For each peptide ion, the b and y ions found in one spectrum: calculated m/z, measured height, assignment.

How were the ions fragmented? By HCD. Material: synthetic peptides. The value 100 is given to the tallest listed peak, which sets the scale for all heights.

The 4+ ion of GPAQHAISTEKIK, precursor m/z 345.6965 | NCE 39
<p m="147.113" h="100"/> = y1
<p m="260.197" h="50"/> = y2
<p m="155.081" h="31"/> = b2
<p m="388.292" h="31"/> = y3
<p m="705.414" h="24"/> = y6
<p m="517.334" h="19"/> = y4
<p m="618.382" h="10"/> = y5
<p m="226.119" h="8"/> = b3
<p m="562.273" h="5"/> = b6
<p m="889.535" h="5"/> = y8
<p m="818.498" h="5"/> = y7

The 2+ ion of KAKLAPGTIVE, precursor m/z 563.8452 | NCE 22
<p m="490.319" h="100"/> = b10 2+
<p m="880.561" h="49"/> = b9
<p m="440.784" h="46"/> = b9 2+
<p m="247.129" h="36"/> = y2
<p m="512.355" h="23"/> = b5
<p m="615.335" h="21"/> = y6
<p m="148.060" h="9"/> = y1
<p m="979.630" h="9"/> = b10
<p m="767.477" h="7"/> = b8
<p m="686.372" h="5"/> = y7
<p m="998.588" h="5"/> = y10
<p m="384.242" h="3"/> = b8 2+
<p m="360.213" h="3"/> = y3
<p m="927.551" h="2"/> = y9
<p m="328.234" h="2"/> = b3
<p m="200.139" h="2"/> = b2
<p m="666.430" h="1"/> = b7
<p m="799.456" h="1"/> = y8

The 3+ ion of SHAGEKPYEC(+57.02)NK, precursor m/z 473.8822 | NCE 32
<p m="225.098" h="100"/> = b2
<p m="810.345" h="58"/> = y6
<p m="598.274" h="46"/> = y10 2+
<p m="405.676" h="32"/> = y6 2+
<p m="713.292" h="27"/> = y5
<p m="296.135" h="20"/> = b3
<p m="550.229" h="20"/> = y4
<p m="482.199" h="17"/> = b5
<p m="147.113" h="16"/> = y1
<p m="421.186" h="15"/> = y3
<p m="353.157" h="8"/> = b4
<p m="562.756" h="7"/> = y9 2+
<p m="469.724" h="7"/> = y7 2+
<p m="261.156" h="4"/> = y2
<p m="938.440" h="4"/> = y7
<p m="610.294" h="3"/> = b6

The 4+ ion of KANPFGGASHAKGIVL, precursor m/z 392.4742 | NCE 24
<p m="505.293" h="100"/> = y11 2+
<p m="411.235" h="69"/> = b4
<p m="314.182" h="33"/> = b3
<p m="132.102" h="18"/> = y1
<p m="231.170" h="14"/> = y2
<p m="476.782" h="6"/> = y10 2+
<p m="418.572" h="5"/> = y13 3+
<p m="412.753" h="5"/> = y8 2+
<p m="578.827" h="5"/> = y12 2+
<p m="369.237" h="4"/> = y7 2+
<p m="600.408" h="3"/> = y6
<p m="448.272" h="2"/> = y9 2+
<p m="200.139" h="2"/> = b2
<p m="737.467" h="2"/> = y7
<p m="529.371" h="2"/> = y5
<p m="583.807" h="1"/> = b12 2+
<p m="386.221" h="1"/> = y12 3+
<p m="337.198" h="1"/> = y11 3+
<p m="627.354" h="1"/> = y13 2+
<p m="279.655" h="1"/> = b5 2+

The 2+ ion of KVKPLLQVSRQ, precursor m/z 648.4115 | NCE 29
<p m="940.557" h="100"/> = y8
<p m="534.830" h="68"/> = y9 2+
<p m="228.171" h="24"/> = b2
<p m="356.266" h="22"/> = b3
<p m="470.782" h="12"/> = y8 2+
<p m="1068.652" h="11"/> = y9
<p m="617.337" h="9"/> = y5
<p m="147.076" h="8"/> = y1
<p m="730.421" h="8"/> = y6
<p m="303.178" h="7"/> = y2
<p m="489.278" h="6"/> = y4
<p m="843.505" h="4"/> = y7
<p m="1167.721" h="4"/> = y10
<p m="575.377" h="4"/> = b10 2+
<p m="390.210" h="3"/> = y3
<p m="679.487" h="3"/> = b6
<p m="566.402" h="2"/> = b5
<p m="807.545" h="1"/> = b7

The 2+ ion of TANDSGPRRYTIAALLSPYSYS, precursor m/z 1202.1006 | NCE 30
<p m="1001.523" h="100"/> = y18 2+
<p m="616.261" h="23"/> = y5
<p m="703.293" h="11"/> = y6
<p m="1149.579" h="10"/> = b21 2+
<p m="894.474" h="10"/> = b17 2+
<p m="850.958" h="8"/> = b16 2+
<p m="794.416" h="5"/> = b15 2+
<p m="1068.048" h="5"/> = b20 2+
<p m="1059.037" h="5"/> = y19 2+
<p m="737.873" h="4"/> = b14 2+
<p m="929.497" h="4"/> = y16 2+
<p m="1024.532" h="3"/> = b19 2+
<p m="799.369" h="3"/> = b8
<p m="1604.832" h="2"/> = y14
<p m="955.470" h="1"/> = b9
<p m="356.145" h="1"/> = y3

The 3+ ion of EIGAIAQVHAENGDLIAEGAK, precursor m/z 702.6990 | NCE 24
<p m="811.910" h="100"/> = y16 2+
<p m="932.482" h="88"/> = y19 2+
<p m="868.452" h="57"/> = y17 2+
<p m="662.828" h="23"/> = y13 2+
<p m="776.392" h="13"/> = y15 2+
<p m="243.134" h="12"/> = b2
<p m="712.362" h="11"/> = y14 2+
<p m="903.971" h="7"/> = y18 2+
<p m="371.193" h="7"/> = b4
<p m="475.251" h="5"/> = y5
<p m="1187.590" h="5"/> = y12
<p m="300.155" h="4"/> = b3
<p m="701.419" h="4"/> = y7
<p m="1116.553" h="3"/> = y11
<p m="873.468" h="3"/> = y9
<p m="147.113" h="3"/> = y1
<p m="1324.649" h="3"/> = y13
<p m="275.171" h="3"/> = y3
<p m="987.511" h="3"/> = y10
<p m="1119.579" h="2"/> = b11
<p m="484.277" h="2"/> = b5
<p m="588.335" h="2"/> = y6
<p m="404.214" h="1"/> = y4
<p m="1423.718" h="1"/> = y14
<p m="989.024" h="1"/> = y20 2+

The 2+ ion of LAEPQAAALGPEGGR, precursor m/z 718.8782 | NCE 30
<p m="572.279" h="100"/> = y6
<p m="562.296" h="94"/> = y12 2+
<p m="185.128" h="45"/> = b2
<p m="756.400" h="40"/> = y8
<p m="898.474" h="37"/> = y10
<p m="827.437" h="37"/> = y9
<p m="1123.585" h="36"/> = y12
<p m="685.363" h="30"/> = y7
<p m="175.119" h="29"/> = y1
<p m="515.257" h="23"/> = y5
<p m="1026.533" h="14"/> = y11
<p m="314.171" h="13"/> = b3
<p m="610.320" h="13"/> = b6
<p m="289.162" h="9"/> = y3
<p m="681.357" h="5"/> = b7
<p m="626.818" h="4"/> = y13 2+
<p m="752.394" h="4"/> = b8
<p m="539.282" h="4"/> = b5
<p m="232.140" h="3"/> = y2

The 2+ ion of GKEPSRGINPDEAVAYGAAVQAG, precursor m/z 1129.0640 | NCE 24
<p m="992.000" h="100"/> = b20 2+
<p m="1056.029" h="93"/> = b21 2+
<p m="1091.548" h="90"/> = b22 2+
<p m="942.466" h="75"/> = b19 2+
<p m="906.947" h="34"/> = b18 2+
<p m="1450.729" h="26"/> = b14
<p m="939.501" h="20"/> = b9
<p m="275.135" h="19"/> = y3
<p m="971.984" h="17"/> = y20 2+
<p m="736.362" h="17"/> = y8
<p m="1151.580" h="16"/> = b11
<p m="807.400" h="15"/> = y9
<p m="1521.766" h="15"/> = b15
<p m="1684.829" h="15"/> = b16
<p m="842.918" h="13"/> = b16 2+
<p m="1280.623" h="11"/> = b12
<p m="573.299" h="11"/> = y7
<p m="761.386" h="11"/> = b15 2+
<p m="1318.627" h="10"/> = y14
<p m="871.429" h="9"/> = b17 2+
<p m="825.458" h="9"/> = b8
<p m="1351.660" h="7"/> = b13
<p m="1036.506" h="7"/> = y21 2+
<p m="374.203" h="7"/> = y4
<p m="1106.548" h="6"/> = y12
<p m="445.241" h="6"/> = y5
<p m="725.868" h="6"/> = b14 2+
<p m="1982.993" h="4"/> = b20
<p m="1883.925" h="3"/> = b19
<p m="1812.887" h="3"/> = b18
<p m="1741.850" h="3"/> = b17
<p m="315.166" h="3"/> = b3
<p m="676.334" h="3"/> = b13 2+
<p m="906.468" h="2"/> = y10

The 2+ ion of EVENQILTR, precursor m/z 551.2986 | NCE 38
<p m="389.251" h="100"/> = y3
<p m="276.167" h="66"/> = y2
<p m="175.119" h="60"/> = y1
<p m="873.479" h="58"/> = y7
<p m="502.335" h="52"/> = y4
<p m="744.436" h="40"/> = y6
<p m="630.393" h="23"/> = y5
<p m="229.118" h="22"/> = b2
<p m="358.161" h="2"/> = b3
<p m="972.547" h="2"/> = y8
<p m="472.204" h="2"/> = b4
<p m="600.262" h="1"/> = b5
<p m="372.722" h="1"/> = y6 2+
<p m="315.700" h="1"/> = y5 2+
<p m="251.671" h="1"/> = y4 2+

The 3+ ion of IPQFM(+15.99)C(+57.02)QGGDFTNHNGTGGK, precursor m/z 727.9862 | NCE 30
<p m="922.378" h="100"/> = y17 2+
<p m="978.417" h="99"/> = b8
<p m="516.747" h="88"/> = y10 2+
<p m="533.268" h="86"/> = y6
<p m="885.417" h="84"/> = y9
<p m="670.327" h="80"/> = y7
<p m="147.113" h="79"/> = y1
<p m="775.326" h="76"/> = y15 2+
<p m="784.370" h="68"/> = y8
<p m="1035.439" h="60"/> = b9
<p m="211.144" h="60"/> = b2
<p m="261.156" h="47"/> = y3
<p m="1034.934" h="43"/> = y19 2+
<p m="631.281" h="36"/> = y13 2+
<p m="1261.556" h="35"/> = y13
<p m="335.667" h="31"/> = y7 2+
<p m="419.225" h="31"/> = y5
<p m="204.134" h="30"/> = y2
<p m="848.844" h="30"/> = y16 2+
<p m="443.212" h="30"/> = y9 2+
<p m="633.307" h="29"/> = b5
<p m="392.688" h="27"/> = y8 2+
<p m="695.311" h="24"/> = y14 2+
<p m="339.203" h="23"/> = b3
<p m="602.771" h="22"/> = y12 2+
<p m="362.203" h="18"/> = y4